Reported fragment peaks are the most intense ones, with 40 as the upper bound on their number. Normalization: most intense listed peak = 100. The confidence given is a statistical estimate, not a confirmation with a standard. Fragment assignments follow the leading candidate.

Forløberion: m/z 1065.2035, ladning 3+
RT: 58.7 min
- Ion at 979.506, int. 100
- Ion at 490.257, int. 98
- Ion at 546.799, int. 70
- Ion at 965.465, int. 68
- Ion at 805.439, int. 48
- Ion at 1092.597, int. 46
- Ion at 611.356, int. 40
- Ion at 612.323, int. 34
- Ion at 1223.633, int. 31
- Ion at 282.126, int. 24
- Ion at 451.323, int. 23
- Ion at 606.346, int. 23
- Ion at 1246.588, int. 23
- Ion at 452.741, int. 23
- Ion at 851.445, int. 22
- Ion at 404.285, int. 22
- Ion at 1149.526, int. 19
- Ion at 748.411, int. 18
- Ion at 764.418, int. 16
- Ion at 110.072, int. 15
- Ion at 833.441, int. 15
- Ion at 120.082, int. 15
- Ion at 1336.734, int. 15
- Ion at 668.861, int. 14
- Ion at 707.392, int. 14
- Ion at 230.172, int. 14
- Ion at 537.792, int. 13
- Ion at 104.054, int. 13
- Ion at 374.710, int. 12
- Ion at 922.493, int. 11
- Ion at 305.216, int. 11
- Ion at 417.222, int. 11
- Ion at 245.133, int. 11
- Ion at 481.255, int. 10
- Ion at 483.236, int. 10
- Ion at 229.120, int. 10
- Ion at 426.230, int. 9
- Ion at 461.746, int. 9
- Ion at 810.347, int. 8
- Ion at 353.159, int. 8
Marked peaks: 451.32 y(1) +K(tmtpro), 611.36 y(2) +C(cam), 748.41 y(3) +H, 374.71 y(3)++, 805.44 y(4) +G, 965.47 y(5) +C(cam), 483.24 y(5)++, 404.29 b(1) +(tmtpro)-V, 606.35 b(3) +SD, 707.39 b(4) +T, 764.42 b(5) +G, 851.45 b(6) +S, 922.49 b(7) +A, 979.51 b(8) +G, 1092.60 b(9) +L, 1223.63 b(10) +M, 1336.73 b(11) +L, 833.44 b(6)-H2O, 229.12 internal VE, 245.13 internal LM, 104.05 Imm-M, 110.07 Imm-H, 120.08 Imm-F, 305.22 intact tag
Proposed peptides:
- (tmtpro)-VSDTGSAGLMLVEFFAPW(ox)C(cam)GHC(cam)K(tmtpro) | 80%
- (tmtpro)-VSDTGSAGLMLVEFFAP(ox)WC(cam)GHC(cam)K(tmtpro) | 15%
These differ only in where the modification sits.
Measured neutral mass: 3192.589 Da

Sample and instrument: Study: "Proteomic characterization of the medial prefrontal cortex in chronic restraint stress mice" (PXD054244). Sampled organism(s): Mus musculus. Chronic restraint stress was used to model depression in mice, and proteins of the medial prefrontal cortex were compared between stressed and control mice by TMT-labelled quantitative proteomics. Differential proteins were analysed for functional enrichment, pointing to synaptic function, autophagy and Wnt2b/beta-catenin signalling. Recorded for this sample: material: medial prefrontal cortex. Proteins were cut into peptides with trypsin. Spectrometer: Orbitrap Fusion Lumos.